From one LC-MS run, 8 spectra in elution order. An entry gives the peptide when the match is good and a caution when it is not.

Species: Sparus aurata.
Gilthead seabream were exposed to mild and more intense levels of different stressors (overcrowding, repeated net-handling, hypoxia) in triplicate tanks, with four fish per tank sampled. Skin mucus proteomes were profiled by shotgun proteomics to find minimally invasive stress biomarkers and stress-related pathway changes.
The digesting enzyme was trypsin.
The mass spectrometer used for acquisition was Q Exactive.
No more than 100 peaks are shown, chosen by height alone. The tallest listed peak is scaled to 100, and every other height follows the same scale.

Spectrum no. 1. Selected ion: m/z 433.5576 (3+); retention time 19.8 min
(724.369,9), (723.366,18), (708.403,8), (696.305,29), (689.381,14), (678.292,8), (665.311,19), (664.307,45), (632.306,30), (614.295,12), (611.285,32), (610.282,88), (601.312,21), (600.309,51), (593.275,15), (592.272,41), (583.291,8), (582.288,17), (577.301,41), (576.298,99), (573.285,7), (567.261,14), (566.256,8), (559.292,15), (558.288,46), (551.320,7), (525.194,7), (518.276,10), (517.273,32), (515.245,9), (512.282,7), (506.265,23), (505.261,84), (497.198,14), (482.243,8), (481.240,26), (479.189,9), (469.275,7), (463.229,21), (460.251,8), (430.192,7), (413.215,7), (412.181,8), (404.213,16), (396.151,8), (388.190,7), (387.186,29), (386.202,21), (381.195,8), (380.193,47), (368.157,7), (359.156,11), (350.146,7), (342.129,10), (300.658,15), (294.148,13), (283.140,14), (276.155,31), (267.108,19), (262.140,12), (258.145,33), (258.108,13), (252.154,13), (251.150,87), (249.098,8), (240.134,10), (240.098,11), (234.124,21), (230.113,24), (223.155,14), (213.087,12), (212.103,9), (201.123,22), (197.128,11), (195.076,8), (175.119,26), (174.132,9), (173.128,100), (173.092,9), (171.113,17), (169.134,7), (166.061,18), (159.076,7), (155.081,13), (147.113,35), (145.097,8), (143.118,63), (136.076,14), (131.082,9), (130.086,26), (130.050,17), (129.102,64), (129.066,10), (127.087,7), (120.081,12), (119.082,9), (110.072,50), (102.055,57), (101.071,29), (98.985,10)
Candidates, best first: {"LHETEIATQEK": 0.99}
Theoretical neutral mass: 1297.6514 Da | Precursor mass error: -0.3 ppm | Bonds covered: 9 of 10 | Protein's organism: Sparus aurata
Labelled peaks:
Imm-Q	101.07
Imm-E	102.06
Imm-H	110.07
y1-H2O	129.10
y1-NH3	130.09
int. AT-CO	145.10
y1	147.11
int. AT-H2O	155.08
int. AT	173.09
int. TQ-H2O	212.10
a2	223.16
int. TQ	230.11
int. QE-H2O	240.10
int. HE-H2O	249.10
b2	251.15
b2 13C	252.15
int. QE	258.11
y2-H2O	258.15
int. HE	267.11
y2	276.16
int. HET-H2O	350.15
int. TQE	359.16
int. HET	368.16
b3	380.19
b3 13C	381.20
y3-H2O	386.20
y3-NH3	387.19
y3-NH3 13C	388.19
y3	404.21
int. ATQE	430.19
b4-H2O	463.23
b4	481.24
b4 13C	482.24
int. HETE	497.20
y4	505.26
y4 13C	506.27
y5-H2O	558.29
y5-H2O 13C	559.29
y5	576.30
y5 13C	577.30
a5	582.29
a5 13C	583.29
b5-H2O	592.27
b5-H2O 13C	593.28
b5	610.28
b5 13C	611.29
y6	689.38
b6	723.37
b6 13C	724.37

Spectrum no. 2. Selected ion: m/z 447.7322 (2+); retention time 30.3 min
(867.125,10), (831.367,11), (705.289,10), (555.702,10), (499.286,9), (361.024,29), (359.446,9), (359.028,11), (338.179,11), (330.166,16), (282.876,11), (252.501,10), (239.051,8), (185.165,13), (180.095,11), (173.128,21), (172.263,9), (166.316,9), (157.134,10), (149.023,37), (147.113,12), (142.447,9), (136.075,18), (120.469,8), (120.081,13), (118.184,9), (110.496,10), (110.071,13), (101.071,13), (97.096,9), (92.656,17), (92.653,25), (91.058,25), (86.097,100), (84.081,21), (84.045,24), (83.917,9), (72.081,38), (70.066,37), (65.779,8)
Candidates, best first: no peptide assigned

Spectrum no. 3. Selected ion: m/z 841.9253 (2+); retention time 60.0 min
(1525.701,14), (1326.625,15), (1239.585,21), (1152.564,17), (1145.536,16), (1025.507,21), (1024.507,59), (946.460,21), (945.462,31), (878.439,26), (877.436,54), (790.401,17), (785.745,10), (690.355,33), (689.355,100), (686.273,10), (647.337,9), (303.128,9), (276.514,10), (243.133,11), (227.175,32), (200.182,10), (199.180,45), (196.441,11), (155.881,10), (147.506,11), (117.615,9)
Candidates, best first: {"LLESSQFSTPGSSSVR selected as M+1": 0.90}
Theoretical neutral mass: 1680.8319 Da | Bonds covered: 8 of 15
Labelled peaks:
a2	199.18
a2 13C	200.18
b2	227.18
int. LE	243.13
int. SSQ	303.13
y7	689.36
y7 13C	690.36
y8	790.40
y9	877.44
y9 13C	878.44
y10	1024.51
y10 13C	1025.51
y11	1152.56
y12	1239.59
y13	1326.63

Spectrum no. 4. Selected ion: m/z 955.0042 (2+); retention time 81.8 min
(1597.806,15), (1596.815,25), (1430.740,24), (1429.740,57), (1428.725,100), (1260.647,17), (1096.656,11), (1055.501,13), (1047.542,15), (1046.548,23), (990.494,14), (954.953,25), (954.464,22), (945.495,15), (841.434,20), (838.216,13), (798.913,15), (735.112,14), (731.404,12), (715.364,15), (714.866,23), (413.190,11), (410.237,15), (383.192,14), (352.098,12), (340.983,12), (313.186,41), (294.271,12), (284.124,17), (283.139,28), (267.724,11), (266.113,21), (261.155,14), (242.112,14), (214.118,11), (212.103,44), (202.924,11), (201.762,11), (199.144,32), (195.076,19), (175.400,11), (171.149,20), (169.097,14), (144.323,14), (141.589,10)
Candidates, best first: {"VVNPAPADVTSQGLDALNK": 0.90}
Theoretical neutral mass: 1907.9953 Da | Precursor mass error: -0.7 ppm | Bonds covered: 8 of 18 | Protein's organism: Sparus aurata
Labelled peaks:
int. PA	169.10
a2	171.15
b2	199.14
int. NP	212.10
int. VN	214.12
y2	261.16
int. NPA	283.14
int. PAD	284.12
b3	313.19
int. PADV	383.19
b4	410.24
y14²⁺	714.87
y14²⁺ 13C	715.36
y16²⁺	798.91
y8-NH3	841.43
y9	945.50
y10	1046.55
y10 13C	1047.54
y12	1260.65
y14	1428.73
y14 13C	1429.74
y14 13C2	1430.74
y16	1596.82
y16 13C	1597.81

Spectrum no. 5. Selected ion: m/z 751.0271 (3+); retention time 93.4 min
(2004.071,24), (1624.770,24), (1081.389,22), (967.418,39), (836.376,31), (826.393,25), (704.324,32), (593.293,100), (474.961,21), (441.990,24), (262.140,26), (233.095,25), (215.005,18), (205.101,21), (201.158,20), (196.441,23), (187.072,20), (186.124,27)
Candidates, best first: {"MTIGKPEELDGLMDQPAYDK": 0.90}
Theoretical neutral mass: 2250.0548 Da | Precursor mass error: +2.1 ppm | Bonds covered: 5 of 19 | Protein's organism: Sparus aurata
Labelled peaks:
int. GK	186.12
a2	205.10
b2	233.10
y2	262.14
y5	593.29
y6-NH3	704.32
y7	836.38
y8	967.42

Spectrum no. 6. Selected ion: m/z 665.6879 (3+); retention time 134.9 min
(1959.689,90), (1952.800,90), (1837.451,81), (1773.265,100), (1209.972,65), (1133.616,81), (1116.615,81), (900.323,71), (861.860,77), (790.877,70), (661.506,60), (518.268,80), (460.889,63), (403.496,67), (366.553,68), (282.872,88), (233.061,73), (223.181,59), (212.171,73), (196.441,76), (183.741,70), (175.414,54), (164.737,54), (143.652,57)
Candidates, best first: {"ARAVFSLGNTVFVDPM[+15.9949]VR": 0.40, "something else": 0.60}
Labelled peaks:
y4	518.27
y14-NH3²⁺	790.88
b11	1116.62

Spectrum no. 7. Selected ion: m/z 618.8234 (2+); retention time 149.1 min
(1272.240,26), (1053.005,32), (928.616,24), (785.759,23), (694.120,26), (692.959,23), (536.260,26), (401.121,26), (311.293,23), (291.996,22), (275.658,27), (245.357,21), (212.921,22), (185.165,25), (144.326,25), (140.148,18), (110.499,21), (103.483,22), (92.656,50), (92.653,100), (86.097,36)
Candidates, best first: unidentified

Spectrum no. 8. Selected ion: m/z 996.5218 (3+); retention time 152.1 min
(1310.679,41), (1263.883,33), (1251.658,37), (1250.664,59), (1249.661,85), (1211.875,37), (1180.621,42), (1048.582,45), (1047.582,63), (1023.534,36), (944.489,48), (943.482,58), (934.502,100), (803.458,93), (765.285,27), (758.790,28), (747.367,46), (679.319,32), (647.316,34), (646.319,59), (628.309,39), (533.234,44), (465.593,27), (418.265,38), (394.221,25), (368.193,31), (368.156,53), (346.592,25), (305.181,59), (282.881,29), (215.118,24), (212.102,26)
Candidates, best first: {"EQAGFITPVPGGVGPMTVAMLMANTVLSAK": 0.90}
Theoretical neutral mass: 2986.5330 Da | Precursor mass error: +3.5 ppm | Bonds covered: 11 of 29 | Protein's organism: Sparus aurata
Labelled peaks:
int. PGG	212.10
y3	305.18
b4-H2O	368.16
int. PGGVG	368.19
y4	418.27
b5	533.23
b6-H2O	628.31
b6	646.32
b7	747.37
y8	803.46
y9	934.50
b9	943.48
b9 13C	944.49
y10	1047.58
y10 13C	1048.58
y12	1249.66
y12 13C	1250.66
y12 13C2	1251.66
b14	1310.68